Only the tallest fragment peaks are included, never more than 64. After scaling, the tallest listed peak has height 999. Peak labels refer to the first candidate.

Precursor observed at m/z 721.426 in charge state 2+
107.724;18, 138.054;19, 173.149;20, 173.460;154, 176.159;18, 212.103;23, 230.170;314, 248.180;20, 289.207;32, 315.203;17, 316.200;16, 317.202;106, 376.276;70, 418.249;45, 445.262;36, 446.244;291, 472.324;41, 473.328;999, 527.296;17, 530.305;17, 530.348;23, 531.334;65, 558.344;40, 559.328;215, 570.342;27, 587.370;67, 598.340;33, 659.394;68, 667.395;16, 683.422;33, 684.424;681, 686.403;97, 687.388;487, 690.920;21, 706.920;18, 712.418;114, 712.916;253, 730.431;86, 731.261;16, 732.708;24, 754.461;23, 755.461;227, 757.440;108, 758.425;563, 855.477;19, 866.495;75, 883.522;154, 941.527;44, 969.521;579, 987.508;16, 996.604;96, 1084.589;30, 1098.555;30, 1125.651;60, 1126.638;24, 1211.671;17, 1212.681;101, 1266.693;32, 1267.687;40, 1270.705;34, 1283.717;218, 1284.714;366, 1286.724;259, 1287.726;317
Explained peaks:
376.28: y1 +K(+229.16)
473.33: y2 +P
587.37: y3 +N
684.42: y4 +P
755.46: y5 +A
883.52: y6 +Q
996.60: y7 +I
1125.65: y8 +Q(+0.98)
317.20: b1 +(+229.16)-S
446.24: b2 +Q(+0.98)
559.33: b3 +I
687.39: b4 +Q
758.43: b5 +A
855.48: b6 +P
969.52: b7 +N
570.34: y3-NH3
667.40: y4-NH3
866.50: y6-NH3
289.21: a1
418.25: a2
531.33: a3
659.39: a4
730.43: a5
941.53: a7
712.42: precursor-H2O++
712.92: precursor-NH3++
212.10: internal PN
230.17: intact tag
Proposed sequence: (+229.16)-SQ(+0.98)IQAPNPK(+229.16)
Est. probability: 0.99
PTMs: a TMT 6/10/11-plex tag on the N-terminus, deamidation on Q2 and a TMT 6/10/11-plex tag on K9 | Matched intensity: 71% | Cleavages seen: 8 of 8 | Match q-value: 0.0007 | Taxon: Homo sapiens

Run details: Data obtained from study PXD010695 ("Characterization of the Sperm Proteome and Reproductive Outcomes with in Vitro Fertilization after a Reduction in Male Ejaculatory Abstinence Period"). Species sampled: Homo sapiens. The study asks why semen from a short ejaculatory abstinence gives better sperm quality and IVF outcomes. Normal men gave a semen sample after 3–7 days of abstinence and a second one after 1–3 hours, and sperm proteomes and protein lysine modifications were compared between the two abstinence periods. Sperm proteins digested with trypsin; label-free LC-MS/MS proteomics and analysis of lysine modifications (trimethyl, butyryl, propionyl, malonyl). Conditions of this sample: material: sperm from semen; clinical group: normal. Cleaved with trypsin. These are HCD spectra acquired on Orbitrap Fusion.